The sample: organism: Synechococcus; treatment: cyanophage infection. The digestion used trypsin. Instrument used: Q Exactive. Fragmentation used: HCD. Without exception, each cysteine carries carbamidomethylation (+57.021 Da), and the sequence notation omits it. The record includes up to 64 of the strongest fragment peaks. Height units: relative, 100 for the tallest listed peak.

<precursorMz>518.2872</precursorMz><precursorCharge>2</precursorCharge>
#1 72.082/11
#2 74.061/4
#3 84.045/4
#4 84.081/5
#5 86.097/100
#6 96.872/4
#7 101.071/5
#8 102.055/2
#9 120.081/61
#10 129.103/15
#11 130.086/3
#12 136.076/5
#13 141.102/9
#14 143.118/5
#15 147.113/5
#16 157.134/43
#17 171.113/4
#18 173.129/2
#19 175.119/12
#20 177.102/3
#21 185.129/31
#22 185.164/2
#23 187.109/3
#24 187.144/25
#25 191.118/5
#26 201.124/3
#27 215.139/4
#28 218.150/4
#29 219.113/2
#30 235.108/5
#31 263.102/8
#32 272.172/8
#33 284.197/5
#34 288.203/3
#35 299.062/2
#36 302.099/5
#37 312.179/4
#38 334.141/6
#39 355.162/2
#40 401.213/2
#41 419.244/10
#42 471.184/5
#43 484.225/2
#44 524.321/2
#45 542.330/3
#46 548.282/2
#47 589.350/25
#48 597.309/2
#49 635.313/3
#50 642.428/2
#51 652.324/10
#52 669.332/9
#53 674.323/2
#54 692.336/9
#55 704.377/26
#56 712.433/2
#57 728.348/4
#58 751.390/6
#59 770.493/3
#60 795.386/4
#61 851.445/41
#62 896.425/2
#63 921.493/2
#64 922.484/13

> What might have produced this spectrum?
LAFDAVMLR (confident, 99%)

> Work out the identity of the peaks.
72.082 = V immonium | 86.097 = L/I immonium | 120.081 = F immonium | 143.118 = internal-AV-CO | 157.134 = a2 | 171.113 = internal-AV | 175.119 = y1 | 185.129 = b2 | 191.118 = internal-AF-CO | 219.113 = internal-AF | 235.108 = internal-FD-CO | 263.102 = internal-FD | 288.203 = y2 | 334.141 = internal-AFD | 419.244 = y3 | 589.350 = y5 | 704.377 = y6 | 851.445 = y7 | 922.484 = y8

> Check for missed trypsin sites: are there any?
No missed sites.

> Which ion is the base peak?
The peak at m/z 86.097 is L/I immonium: the immonium ion of leucine or isoleucine.

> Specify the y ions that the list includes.
y1, y2, y3, y5, y6, y7 and y8.